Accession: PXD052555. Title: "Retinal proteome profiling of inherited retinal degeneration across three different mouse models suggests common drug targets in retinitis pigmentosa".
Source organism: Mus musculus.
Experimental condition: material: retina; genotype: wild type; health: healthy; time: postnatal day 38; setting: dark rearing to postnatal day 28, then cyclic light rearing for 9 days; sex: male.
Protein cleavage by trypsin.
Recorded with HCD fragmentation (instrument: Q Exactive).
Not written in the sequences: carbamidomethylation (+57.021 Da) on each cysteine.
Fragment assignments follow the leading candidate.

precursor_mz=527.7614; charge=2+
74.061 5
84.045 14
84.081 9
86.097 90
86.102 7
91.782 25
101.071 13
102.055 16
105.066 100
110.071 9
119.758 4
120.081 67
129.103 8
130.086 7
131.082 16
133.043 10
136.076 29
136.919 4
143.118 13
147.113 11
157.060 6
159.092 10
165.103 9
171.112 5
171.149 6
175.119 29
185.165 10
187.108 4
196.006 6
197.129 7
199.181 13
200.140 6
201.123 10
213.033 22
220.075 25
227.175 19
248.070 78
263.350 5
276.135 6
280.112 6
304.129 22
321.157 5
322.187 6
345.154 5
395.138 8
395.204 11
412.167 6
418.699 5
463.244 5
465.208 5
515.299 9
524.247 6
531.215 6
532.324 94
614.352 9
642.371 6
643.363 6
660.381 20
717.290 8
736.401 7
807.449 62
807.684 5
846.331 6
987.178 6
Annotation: 175.119 -> y1, 322.187 -> y2, 532.324 -> y4, 660.381 -> y5, 807.449 -> y6, 248.070 -> b2, 395.138 -> b3, 515.299 -> y4-NH3, 220.075 -> a2, 276.135 -> int FQ, 84.045 -> imm. Q-NH3, 86.097 -> imm. L/I, 101.071 -> imm. Q, 120.081 -> imm. F, 133.043 -> imm. C(cam)
Hits: {"SCFQPLFR": 0.99}
Mods: only the fixed ones | Intensity explained: 50% | Bonds covered: 5 of 7 | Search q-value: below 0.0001 | Precursor neutral mass: 1053.508 Da